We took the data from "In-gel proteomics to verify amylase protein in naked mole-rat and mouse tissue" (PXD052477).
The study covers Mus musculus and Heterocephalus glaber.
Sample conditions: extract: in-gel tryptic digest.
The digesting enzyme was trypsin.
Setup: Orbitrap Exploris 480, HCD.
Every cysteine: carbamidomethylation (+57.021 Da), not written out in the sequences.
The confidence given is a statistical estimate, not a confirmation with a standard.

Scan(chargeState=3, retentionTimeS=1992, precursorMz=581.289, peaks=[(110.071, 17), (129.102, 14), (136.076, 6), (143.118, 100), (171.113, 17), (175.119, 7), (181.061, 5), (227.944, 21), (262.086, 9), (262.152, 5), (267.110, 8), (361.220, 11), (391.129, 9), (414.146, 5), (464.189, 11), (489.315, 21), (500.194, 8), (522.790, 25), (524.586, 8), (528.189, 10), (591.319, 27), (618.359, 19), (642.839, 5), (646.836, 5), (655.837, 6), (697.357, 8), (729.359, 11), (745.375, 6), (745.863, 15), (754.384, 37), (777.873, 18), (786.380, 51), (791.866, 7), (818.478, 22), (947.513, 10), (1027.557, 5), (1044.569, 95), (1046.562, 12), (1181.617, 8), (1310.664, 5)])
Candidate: AVNM[Oxidation]EHPESLEKVSR
P(correct): 99%
PTMs: oxidation on M4
Formula: C72H120N22O26S
Backbone bonds with an ion: 12 of 14
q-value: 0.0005
From protein: Glutathione S-transferase kappa (Gstk1, A0AAX6RII6)
Residues whose order the peaks leave open: A1-V2, S9-L10
Identified fragments:
175.12,y1+
262.15,y2+
361.22,y3+
489.32,y4+
618.36,y5+
818.48,y7+
947.51,y8+
1044.57,y9+
522.79,y9++
591.32,y10++
1310.66,y11+
655.84,y11++
729.36,y12++
786.38,y13++
524.59,y13+++
171.11,b2+
646.84,y11-H2O++
697.36,y12-CH4SO++
754.38,y13-CH4SO++
777.87,y13-NH3++
143.12,a2+
262.09,internal-NM[Oxidation]
267.11,internal-EH
391.13,internal-NM[Oxidation]E
414.15,internal-M[Oxidation]EH
528.19,internal-NM[Oxidation]EH
110.07,immonium H